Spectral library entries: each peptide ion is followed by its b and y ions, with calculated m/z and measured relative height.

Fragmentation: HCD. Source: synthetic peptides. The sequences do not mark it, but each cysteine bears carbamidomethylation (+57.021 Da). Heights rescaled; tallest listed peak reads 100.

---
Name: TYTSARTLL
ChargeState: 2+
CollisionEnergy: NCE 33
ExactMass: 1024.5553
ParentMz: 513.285
mz: [132.1019, 265.1183, 366.1660, 502.3347, 573.3719, 660.4039, 761.4516, 781.3839, 894.4680, 924.5149]
int: [6, 15, 1, 2, 8, 27, 100, 2, 1, 4]
ion: ["y(1)", "b(2)", "b(3)", "y(4)", "y(5)", "y(6)", "y(7)", "b(7)", "b(8)", "y(8)"]

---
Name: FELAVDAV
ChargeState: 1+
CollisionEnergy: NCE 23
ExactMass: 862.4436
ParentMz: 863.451
mz: [189.1234, 277.1183, 304.1503, 390.2024, 403.2187, 461.2395, 474.2558, 560.3079, 587.3399, 675.3348, 746.3719]
int: [4, 22, 6, 49, 17, 100, 15, 88, 21, 70, 85]
ion: ["y(2)", "b(2)", "y(3)", "b(3)", "y(4)", "b(4)", "y(5)", "b(5)", "y(6)", "b(6)", "b(7)"]

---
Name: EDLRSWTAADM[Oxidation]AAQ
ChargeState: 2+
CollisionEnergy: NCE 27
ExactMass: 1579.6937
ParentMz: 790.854
mz: [147.0764, 218.1135, 245.0768, 289.1506, 436.1860, 480.2327, 514.2620, 515.7513, 551.2130, 573.2647, 601.2940, 622.2501, 646.7824, 668.8193, 682.3010, 693.2872, 717.8195, 787.3734, 794.3349, 888.4210, 959.4581, 1030.4952, 1145.5222, 1292.5576, 1336.6315, 1363.5947, 1434.6318]
int: [100, 53, 5, 9, 7, 3, 9, 2, 7, 36, 6, 7, 56, 5, 31, 9, 10, 24, 5, 24, 33, 41, 35, 23, 6, 37, 52]
ion: ["y(1)", "y(2)", "b(2)", "y(3)", "y(4)", "b(8) 2+", "b(4)", "b(9) 2+", "y(5)", "b(10) 2+", "b(5)", "y(6)", "b(11) 2+", "y(12) 2+", "b(12) 2+", "y(7)", "b(13) 2+", "b(6)", "y(8)", "b(7)", "b(8)", "b(9)", "b(10)", "b(11)", "y(12)", "b(12)", "b(13)"]

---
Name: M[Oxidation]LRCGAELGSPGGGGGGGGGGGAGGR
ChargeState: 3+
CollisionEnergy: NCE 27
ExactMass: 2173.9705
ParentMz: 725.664
mz: [289.1619, 408.6890, 417.2278, 417.6835, 437.1997, 465.7104, 474.2255, 494.2212, 502.7362, 531.2634, 542.7476, 546.2523, 577.2585, 586.2636, 588.2849, 614.7743, 645.3063, 671.3163, 702.3278, 705.3171, 759.3492, 816.3707, 834.3597, 873.3922, 930.4136, 947.4437, 987.4351, 1004.4652, 1084.4879, 1091.4972, 1171.5199, 1228.5414]
int: [1, 1, 2, 3, 1, 2, 4, 2, 7, 2, 100, 5, 2, 9, 4, 2, 5, 2, 6, 2, 5, 7, 9, 6, 6, 6, 9, 5, 19, 28, 1, 2]
ion: ["y(3)", "y(12) 2+", "b(3)", "b(7) 2+", "y(13) 2+", "y(14) 2+", "b(8) 2+", "y(15) 2+", "b(9) 2+", "y(7)", "y(16) 2+", "b(10) 2+", "b(4)", "y(17) 2+", "y(8)", "y(18) 2+", "y(9)", "y(19) 2+", "y(10)", "b(6)", "y(11)", "y(12)", "b(7)", "y(13)", "y(14)", "b(8)", "y(15)", "b(9)", "y(16)", "b(10)", "y(17)", "y(18)"]

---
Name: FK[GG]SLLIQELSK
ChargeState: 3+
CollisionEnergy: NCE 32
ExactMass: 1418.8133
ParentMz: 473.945
mz: [147.1128, 234.1448, 295.6685, 302.6687, 347.2289, 359.2107, 390.2136, 476.2715, 590.3297, 604.3301, 703.4138, 717.4141, 816.4978, 830.4982]
int: [19, 47, 1, 3, 35, 8, 14, 46, 50, 100, 96, 62, 10, 8]
ion: ["y(1)", "y(2)", "b(4) 2+", "y(5) 2+", "y(3)", "y(6) 2+", "b(2)", "y(4)", "b(4)", "y(5)", "b(5)", "y(6)", "b(6)", "y(7)"]

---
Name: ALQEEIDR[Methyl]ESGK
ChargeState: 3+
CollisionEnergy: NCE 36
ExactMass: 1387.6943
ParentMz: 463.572
mz: [147.1128, 185.1284, 204.1343, 291.1663, 295.6665, 313.1870, 353.1799, 409.7220, 420.2089, 474.2433, 538.7646, 590.3256, 602.7938, 659.3359, 705.3526, 818.4366, 947.4792, 1076.5219]
int: [63, 76, 63, 67, 27, 5, 28, 38, 19, 44, 36, 68, 10, 10, 100, 74, 72, 24]
ion: ["y(1)", "b(2)", "y(2)", "y(3)", "y(5) 2+", "b(3)", "y(6) 2+", "y(7) 2+", "y(4)", "y(8) 2+", "y(9) 2+", "y(5)", "y(10) 2+", "y(11) 2+", "y(6)", "y(7)", "y(8)", "y(9)"]

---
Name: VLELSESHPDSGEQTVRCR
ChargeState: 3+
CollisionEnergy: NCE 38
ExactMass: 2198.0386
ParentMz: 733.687
mz: [175.1190, 213.1598, 335.1496, 342.2024, 410.2163, 546.7643, 604.2778, 652.8042, 691.3668, 721.3337, 764.8497, 819.4254, 829.3710, 872.8870, 929.4290, 993.9503, 1050.4923, 1092.5215, 1304.6012]
int: [14, 54, 4, 21, 4, 60, 9, 100, 1, 19, 35, 4, 17, 52, 25, 26, 10, 15, 5]
ion: ["y(1)", "b(2)", "y(2)", "b(3)", "y(6) 2+", "y(9) 2+", "y(10) 2+", "y(11) 2+", "y(5)", "y(12) 2+", "y(13) 2+", "y(6)", "y(14) 2+", "y(15) 2+", "y(16) 2+", "y(17) 2+", "y(18) 2+", "y(9)", "y(11)"]

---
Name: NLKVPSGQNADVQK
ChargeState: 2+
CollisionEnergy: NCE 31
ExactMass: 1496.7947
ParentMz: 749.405
mz: [147.1128, 275.1714, 356.2292, 374.2398, 455.2976, 489.2667, 522.2595, 560.3038, 562.7884, 571.7936, 674.3468, 859.4268, 946.4589, 1043.5116, 1124.5695, 1142.5801]
int: [2, 3, 15, 2, 35, 3, 5, 3, 1, 5, 3, 6, 5, 100, 1, 30]
ion: ["y(1)", "y(2)", "b(3)", "y(3)", "b(4)", "y(4)", "y(10) 2+", "y(5)", "b(11) 2+", "y(11) 2+", "y(6)", "y(8)", "y(9)", "y(10)", "b(11)", "y(11)"]

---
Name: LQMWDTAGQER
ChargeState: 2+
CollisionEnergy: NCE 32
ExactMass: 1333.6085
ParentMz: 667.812
mz: [175.1190, 242.1499, 304.1616, 373.1904, 432.2201, 489.2416, 547.2402, 559.2697, 560.2787, 611.2695, 661.3264, 674.2966, 776.3533, 962.4326, 1093.4731, 1221.5317]
int: [7, 89, 3, 13, 1, 16, 2, 2, 14, 1, 34, 2, 49, 60, 100, 1]
ion: ["y(1)", "b(2)", "y(2)", "b(3)", "y(3)", "y(4)", "y(9) 2+", "b(4)", "y(5)", "y(10) 2+", "y(6)", "b(5)", "y(7)", "y(8)", "y(9)", "y(10)"]

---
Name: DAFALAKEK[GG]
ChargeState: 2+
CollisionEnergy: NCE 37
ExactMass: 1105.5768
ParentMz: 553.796
mz: [187.0713, 261.1557, 334.1397, 390.1983, 405.1768, 518.2933, 589.3304, 702.4145, 773.4516, 920.5200]
int: [50, 37, 88, 28, 26, 73, 100, 85, 61, 6]
ion: ["b(2)", "y(1)", "b(3)", "y(2)", "b(4)", "y(3)", "y(4)", "y(5)", "y(6)", "y(7)"]